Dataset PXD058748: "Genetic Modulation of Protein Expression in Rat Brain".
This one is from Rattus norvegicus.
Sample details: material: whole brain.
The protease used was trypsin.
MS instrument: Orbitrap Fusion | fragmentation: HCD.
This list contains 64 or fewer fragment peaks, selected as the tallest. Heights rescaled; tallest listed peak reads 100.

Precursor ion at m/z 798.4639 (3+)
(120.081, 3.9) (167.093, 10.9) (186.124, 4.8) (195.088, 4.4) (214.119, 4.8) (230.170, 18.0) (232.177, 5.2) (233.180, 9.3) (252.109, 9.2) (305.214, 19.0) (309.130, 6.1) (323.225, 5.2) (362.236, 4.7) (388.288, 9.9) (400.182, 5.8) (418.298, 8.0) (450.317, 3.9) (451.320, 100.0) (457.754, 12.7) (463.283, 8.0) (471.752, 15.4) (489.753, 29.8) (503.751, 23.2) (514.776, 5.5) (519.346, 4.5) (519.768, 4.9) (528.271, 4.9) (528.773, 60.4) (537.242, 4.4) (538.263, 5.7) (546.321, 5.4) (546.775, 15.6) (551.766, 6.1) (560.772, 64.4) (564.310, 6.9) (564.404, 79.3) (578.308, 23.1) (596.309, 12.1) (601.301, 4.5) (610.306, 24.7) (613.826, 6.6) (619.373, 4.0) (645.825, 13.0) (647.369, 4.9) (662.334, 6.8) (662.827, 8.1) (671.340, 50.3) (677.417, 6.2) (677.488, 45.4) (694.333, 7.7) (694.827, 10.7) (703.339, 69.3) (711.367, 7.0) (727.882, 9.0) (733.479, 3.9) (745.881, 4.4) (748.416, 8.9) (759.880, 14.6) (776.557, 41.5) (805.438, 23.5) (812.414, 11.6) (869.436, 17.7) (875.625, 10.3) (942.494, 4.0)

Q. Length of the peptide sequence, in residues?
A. 17 residues.

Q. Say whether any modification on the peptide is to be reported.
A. Yes, it carries a TMTpro tag on the N-terminus, oxidation on M3 and a TMTpro tag on K17.

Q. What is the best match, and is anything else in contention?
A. [+304.2071]-GTM[+15.9949]TTGHNVADLVVILK[+304.2071] (0.99)

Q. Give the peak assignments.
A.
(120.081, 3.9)[?] (167.093, 10.9)[int(GH-CO)] (186.124, 4.8)[int(NV-CO)] (195.088, 4.4)[int(GH)] (214.119, 4.8)[int(NV)] (230.170, 18.0)[?] (232.177, 5.2)[?] (233.180, 9.3)[?] (252.109, 9.2)[int(HN)] (305.214, 19.0)[intact tag] (309.130, 6.1)[int(GHN)] (323.225, 5.2)[?] (362.236, 4.7)[b(1)] (388.288, 9.9)[?] (400.182, 5.8)[int(NVAD)] (418.298, 8.0)[?] (450.317, 3.9)[?] (451.320, 100.0)[y(1)] (457.754, 12.7)[?] (463.283, 8.0)[b(2)] (471.752, 15.4)[?] (489.753, 29.8)[?] (503.751, 23.2)[b(7)++] (514.776, 5.5)[?] (519.346, 4.5)[?] (519.768, 4.9)[?] (528.271, 4.9)[?] (528.773, 60.4)[?] (537.242, 4.4)[?] (538.263, 5.7)[?] (546.321, 5.4)[b(3)-CH4SO] (546.775, 15.6)[?] (551.766, 6.1)[b(8)-H2O++] (560.772, 64.4)[b(8)++] (564.310, 6.9)[?] (564.404, 79.3)[y(2)] (578.308, 23.1)[?] (596.309, 12.1)[?] (601.301, 4.5)[b(9)-H2O++] (610.306, 24.7)[b(9)++] (613.826, 6.6)[?] (619.373, 4.0)[?] (645.825, 13.0)[b(10)++] (647.369, 4.9)[b(4)-CH4SO] (662.334, 6.8)[?] (662.827, 8.1)[?] (671.340, 50.3)[?] (677.417, 6.2)[?] (677.488, 45.4)[y(3)] (694.333, 7.7)[b(11)-H2O++] (694.827, 10.7)[b(11)-NH3++] (703.339, 69.3)[b(11)++] (711.367, 7.0)[b(4)] (727.882, 9.0)[?] (733.479, 3.9)[?] (745.881, 4.4)[?] (748.416, 8.9)[b(5)-CH4SO] (759.880, 14.6)[b(12)++] (776.557, 41.5)[y(4)] (805.438, 23.5)[b(6)-CH4SO] (812.414, 11.6)[b(5)] (869.436, 17.7)[b(6)] (875.625, 10.3)[y(5)] (942.494, 4.0)[b(7)-CH4SO]